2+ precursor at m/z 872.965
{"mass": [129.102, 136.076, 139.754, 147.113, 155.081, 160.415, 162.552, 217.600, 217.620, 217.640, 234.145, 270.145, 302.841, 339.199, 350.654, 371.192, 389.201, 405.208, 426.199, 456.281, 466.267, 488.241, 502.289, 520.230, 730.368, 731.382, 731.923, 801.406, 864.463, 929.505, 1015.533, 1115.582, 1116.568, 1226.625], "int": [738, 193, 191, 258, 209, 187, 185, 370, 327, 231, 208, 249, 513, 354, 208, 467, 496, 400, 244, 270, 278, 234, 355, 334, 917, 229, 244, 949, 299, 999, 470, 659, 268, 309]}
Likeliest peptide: SSLTLQWKAPIDNGSK
Chance of being right: 99%
Other possibilities: n/a
PTMs: none
Molecular formula: C77H125N21O25
Intensity explained: 62%
Bonds covered: 10 of 15
Observed mass: 1743.915 Da
Order not fixed by the main ion series: S1-T4, P10-I11, N13-G14
Identified fragments:
mz,ion
129.102,y1-18
147.113,y1
234.145,y2
270.145,b3-18
371.192,b4-18
389.201,b4
405.208,y4
456.281,int LTLQ
502.289,b5
520.230,y5
730.368,y7
801.406,y8
864.463,prec-17^2
929.505,y9
1115.582,y10
1226.625,y11-17

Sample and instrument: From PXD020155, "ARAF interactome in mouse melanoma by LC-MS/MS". The sample comes from Mus musculus. Sample details: strain: NRAS-mutated mouse melanoma cells; material: cultured melanoma cells; medium: HAM F-12 with 10% fetal bovine serum; extract: anti-ARAF immunoprecipitation, on-bead tryptic digest. Proteolysis was carried out with trypsin. The fragmentation method was HCD, and the measurements were made on Q Exactive HF-X.